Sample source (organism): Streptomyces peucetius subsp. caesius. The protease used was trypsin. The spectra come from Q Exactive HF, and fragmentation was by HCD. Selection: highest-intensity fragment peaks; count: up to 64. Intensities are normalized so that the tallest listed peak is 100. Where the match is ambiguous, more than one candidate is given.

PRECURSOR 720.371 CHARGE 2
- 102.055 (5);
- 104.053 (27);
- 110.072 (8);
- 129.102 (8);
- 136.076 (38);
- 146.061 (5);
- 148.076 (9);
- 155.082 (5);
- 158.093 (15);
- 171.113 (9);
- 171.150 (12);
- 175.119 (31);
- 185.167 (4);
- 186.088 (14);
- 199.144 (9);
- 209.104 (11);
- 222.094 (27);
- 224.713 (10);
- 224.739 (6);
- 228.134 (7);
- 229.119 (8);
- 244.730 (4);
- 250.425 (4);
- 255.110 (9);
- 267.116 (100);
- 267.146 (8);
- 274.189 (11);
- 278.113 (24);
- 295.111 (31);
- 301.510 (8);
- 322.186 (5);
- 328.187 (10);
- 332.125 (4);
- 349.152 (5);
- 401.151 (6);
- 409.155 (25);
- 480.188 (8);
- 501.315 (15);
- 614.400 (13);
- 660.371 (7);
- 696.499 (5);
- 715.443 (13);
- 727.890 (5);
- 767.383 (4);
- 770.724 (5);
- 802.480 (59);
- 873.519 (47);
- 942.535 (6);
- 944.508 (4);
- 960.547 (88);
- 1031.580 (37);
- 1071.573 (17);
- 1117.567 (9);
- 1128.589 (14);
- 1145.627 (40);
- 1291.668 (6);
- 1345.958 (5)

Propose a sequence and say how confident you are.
{"MYNASASTLNLVR": "almost certain, 99%"}

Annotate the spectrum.
104.053 (imm(M)); 136.076 (imm(Y)); 158.093 (y(1)-NH3); 175.119 (y(1)); 186.088 (internal-NA); 228.134 (internal-LN); 267.116 (a(2)); 274.189 (y(2)); 278.113 (internal-YN); 295.111 (b(2)); 349.152 (internal-YNA); 409.155 (b(3)); 480.188 (b(4)); 501.315 (y(4)); 614.400 (y(5)); 715.443 (y(6)); 802.480 (y(7)); 873.519 (y(8)); 942.535 (y(9)-H2O); 960.547 (y(9)); 1031.580 (y(10)); 1128.589 (y(11)-NH3); 1145.627 (y(11)); 1291.668 (y(12)-NH3)

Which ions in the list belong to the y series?
y1, y2, y4, y5, y6, y7, y8, y9, y10 and y11.